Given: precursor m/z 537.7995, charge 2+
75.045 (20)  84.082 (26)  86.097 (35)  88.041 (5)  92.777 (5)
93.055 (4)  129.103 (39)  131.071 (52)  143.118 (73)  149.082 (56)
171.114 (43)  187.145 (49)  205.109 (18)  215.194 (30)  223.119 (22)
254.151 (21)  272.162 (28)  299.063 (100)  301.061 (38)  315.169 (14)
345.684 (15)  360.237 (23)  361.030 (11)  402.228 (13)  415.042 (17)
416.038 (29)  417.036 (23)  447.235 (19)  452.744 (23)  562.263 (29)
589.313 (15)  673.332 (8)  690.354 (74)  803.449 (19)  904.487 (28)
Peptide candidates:
#1 GITITNDKGR | 99%
Formula: C44H79N15O16
Calculated monoisotopic mass: 1073.5829 Da
Intensity explained: 44%
Bond coverage: 5 of 9
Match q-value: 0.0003
Order not shown by the fragments: G1-I2, N6-D7, K8-R10
Fragment ions:
Imm-K-NH3 84.082
Imm-L/I 86.097
Imm-D 88.041
a2+ 143.118
b2+ 171.114
b3-H2O+ 254.151
b3+ 272.162
y6++ 345.684
y3+ 360.237
y7++ 402.228
y8++ 452.744
y5+ 589.313
y6-NH3+ 673.332
y6+ 690.354
y7+ 803.449
y8+ 904.487

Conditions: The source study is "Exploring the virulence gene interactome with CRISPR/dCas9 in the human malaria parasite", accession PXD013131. The analysed material came from Plasmodium falciparum 3D7. Formaldehyde cross-linked ring-stage parasites, nuclear chromatin sonicated, anti-HA immunoprecipitation of dCas9-3HA, on-bead trypsin/LysC digestion, C18 StageTip desalting; nanoLC-MS/MS data-dependent label-free on Q Exactive HF-X. Recorded for this sample: strain: 3D7. Protease for the digest: trypsin. Spectra from Q Exactive HF-X, fragmentation method HCD.